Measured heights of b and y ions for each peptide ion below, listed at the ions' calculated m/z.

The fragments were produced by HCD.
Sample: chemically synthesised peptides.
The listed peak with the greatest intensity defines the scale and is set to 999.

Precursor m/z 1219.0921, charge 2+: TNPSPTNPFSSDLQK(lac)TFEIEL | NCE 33
216.0979 = 999 <b2>
261.1445 = 361 <y2>
313.1506 = 501 <b3>
400.1827 = 529 <b4>
497.2354 = 651 <b5>
712.3260 = 431 <b7>

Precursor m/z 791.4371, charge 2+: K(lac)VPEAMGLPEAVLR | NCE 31
175.1190 = 430 <y1>
288.2030 = 172 <y2>
300.1918 = 393 <b2>
387.2714 = 37 <y3>
458.3085 = 43 <y4>
498.2652 = 53 <b9^2>
526.2871 = 60 <b4>
587.3511 = 42 <y5>
641.8448 = 364 <y12^2>
684.4039 = 272 <y6>
691.3790 = 37 <y13^2>
704.3812 = 9 <b13^2>
728.3647 = 95 <b6>
797.4880 = 42 <y7>
854.5094 = 285 <y8>
985.5499 = 271 <y9>
995.5230 = 35 <b9>
1056.5870 = 354 <y10>
1124.5657 = 42 <b10>
1185.6296 = 38 <y11>
1282.6824 = 999 <y12>

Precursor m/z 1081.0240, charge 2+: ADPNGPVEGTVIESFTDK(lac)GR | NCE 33
175.1190 = 152 <y1>
187.0713 = 28 <b2>
232.1404 = 129 <y2>
398.1670 = 37 <b4>
432.2565 = 505 <y3>
455.1885 = 148 <b5>
547.2834 = 155 <y4>
648.3311 = 173 <y5>
651.3097 = 97 <b7>
691.3515 = 34 <y12^2>
780.3522 = 85 <b8>
795.3995 = 175 <y6>
853.9334 = 40 <y15^2>
882.4316 = 537 <y7>
882.4442 = 537 <y16^2>
987.9920 = 272 <y18^2>
1011.4742 = 589 <y8>
1037.4899 = 38 <b11>
1124.5582 = 831 <y9>
1223.6266 = 481 <y10>
1324.6743 = 251 <y11>
1381.6958 = 999 <y12>
1510.7384 = 555 <y13>
1609.8068 = 98 <y14>
1706.8595 = 192 <y15>
1763.8810 = 153 <y16>
1877.9240 = 36 <y17>

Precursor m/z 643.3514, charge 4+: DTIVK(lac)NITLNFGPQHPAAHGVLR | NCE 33
175.1190 = 216 <y1>
217.0819 = 187 <b2>
288.2030 = 40 <y2>
291.1795 = 26 <y5^2>
330.1660 = 170 <b3>
362.2166 = 29 <y7^2>
387.2714 = 13 <y3>
394.8879 = 48 <y11^3>
410.7430 = 112 <y8^2>
413.8950 = 26 <y12^3>
429.2344 = 86 <b4>
444.2929 = 76 <y4>
462.9178 = 36 <y13^3>
479.2662 = 123 <b8^2>
479.2725 = 123 <y9^2>
581.3518 = 81 <y5>
591.8282 = 204 <y11^2>
620.3389 = 488 <y12^2>
629.3505 = 53 <b5>
652.3889 = 58 <y6>
693.8731 = 351 <y13^2>
694.8746 = 44 <b12^2>
714.7238 = 12 <y19^3>
723.4260 = 80 <y7>
743.3934 = 72 <b6>
743.4010 = 72 <b13^2>
750.8946 = 456 <y14^2>
799.4289 = 40 <b22^3>
807.4303 = 278 <b14^2>
807.4366 = 278 <y15^2>
820.4788 = 999 <y8>
856.4775 = 56 <b7>
857.9604 = 389 <y16^2>
914.5024 = 91 <y17^2>
957.5251 = 196 <b8>
957.5377 = 196 <y9>
971.5239 = 171 <y18^2>
1071.5820 = 39 <y19^2>
1085.5963 = 26 <y10>
1182.6490 = 69 <y11>
1184.6521 = 16 <b10>
1239.6705 = 83 <y12>
1386.7389 = 18 <y13>
1500.7819 = 25 <y14>

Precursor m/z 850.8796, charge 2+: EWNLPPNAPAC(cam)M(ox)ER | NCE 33
175.1190 = 313 <y1>
304.1616 = 28 <y2>
316.1292 = 835 <b2>
430.1721 = 999 <b3>
543.2562 = 145 <b4>
851.4046 = 396 <b7>

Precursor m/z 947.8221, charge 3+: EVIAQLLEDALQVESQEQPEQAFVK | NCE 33
147.1128 = 191 <y1>
197.1284 = 275 <y3^2>
229.1183 = 566 <b2>
246.1812 = 120 <y2>
342.2024 = 204 <b3>
393.2496 = 232 <y3>
409.7240 = 82 <y7^2>
413.2395 = 223 <b4>
464.2867 = 152 <y4>
541.2980 = 184 <b5>
592.3453 = 149 <y5>
654.3821 = 275 <b6>
721.3879 = 138 <y6>
767.4662 = 86 <b7>
818.4407 = 999 <y7>
896.5088 = 71 <b8>
946.4993 = 102 <y8>
1011.5357 = 139 <b9>
1075.5419 = 273 <y9>
1082.5729 = 253 <b10>
1195.6569 = 57 <b11>
1203.6005 = 56 <y10>
1290.6324 = 311 <y11>
1419.6750 = 225 <y12>
1518.7434 = 102 <y13>

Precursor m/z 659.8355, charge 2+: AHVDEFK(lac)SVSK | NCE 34
147.1128 = 122 <y1>
209.1033 = 999 <b2>
234.1448 = 286 <y2>
308.1717 = 231 <b3>
333.2133 = 50 <y3>
384.2185 = 67 <y6^2>
420.2453 = 166 <y4>
423.1987 = 64 <b4>
450.2165 = 16 <b7^2>
493.7325 = 9 <b8^2>
552.2413 = 45 <b5>
620.3614 = 82 <y5>
624.3170 = 224 <y10^2>
699.3097 = 83 <b6>
767.4298 = 99 <y6>
896.4724 = 94 <y7>
899.4258 = 75 <b7>
986.4578 = 46 <b8>
1011.4993 = 429 <y8>
1085.5262 = 18 <b9>
1110.5677 = 480 <y9>
1172.5582 = 16 <b10>

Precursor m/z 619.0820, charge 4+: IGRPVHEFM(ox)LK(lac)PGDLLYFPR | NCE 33
175.1190 = 153 <y1>
272.1717 = 180 <y2>
291.6554 = 29 <y4^2>
327.2139 = 30 <b3>
330.7007 = 19 <b6^2>
395.2219 = 64 <b7^2>
419.2401 = 273 <y3>
468.7561 = 124 <b8^2>
523.3351 = 45 <b5>
539.2900 = 19 <y9^2>
542.2739 = 407 <b9^2>
582.3035 = 999 <y4>
598.8159 = 218 <b10^2>
660.3940 = 66 <b6>
695.3875 = 448 <y5>
698.8739 = 533 <b11^2>
747.4003 = 32 <b12^2>
789.4366 = 64 <b7>
808.4716 = 135 <y6>
833.4245 = 247 <b14^2>
889.9666 = 69 <b15^2>
923.4985 = 66 <y7>
936.5050 = 26 <b8>
980.5200 = 36 <y8>
1077.5728 = 155 <y9>
1083.5404 = 19 <b9>
1196.6245 = 76 <b10>
1396.7406 = 162 <b11>

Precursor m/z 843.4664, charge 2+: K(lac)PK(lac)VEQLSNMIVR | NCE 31
175.1190 = 662 <y1>
274.1874 = 88 <y2>
298.1761 = 625 <b2>
387.2714 = 68 <y3>
484.2766 = 88 <b7^2>
498.2922 = 970 <b3>
518.3119 = 41 <y4>
527.7926 = 8 <b8^2>
545.2897 = 87 <y9^2>
597.3607 = 296 <b4>
650.3343 = 50 <b10^2>
694.8820 = 59 <y11^2>
719.3868 = 342 <y6>
726.4033 = 94 <b5>
743.4083 = 999 <y12^2>
832.4709 = 142 <y7>
854.4618 = 50 <b6>
960.5295 = 282 <y8>
967.5459 = 30 <b7>
1089.5721 = 984 <y9>
1168.6208 = 15 <b9>
1188.6405 = 534 <y10>
1299.6613 = 26 <b10>
1388.7566 = 193 <y11>
1485.8093 = 79 <y12>

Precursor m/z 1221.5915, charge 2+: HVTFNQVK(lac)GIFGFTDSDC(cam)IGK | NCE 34
147.1128 = 156 <y1>
204.1343 = 663 <y2>
237.1346 = 999 <b2>
317.2183 = 268 <y3>
727.3522 = 498 <b6>
826.4206 = 343 <b7>
1026.5367 = 325 <b8>
1083.5582 = 327 <b9>
1196.6422 = 229 <b10>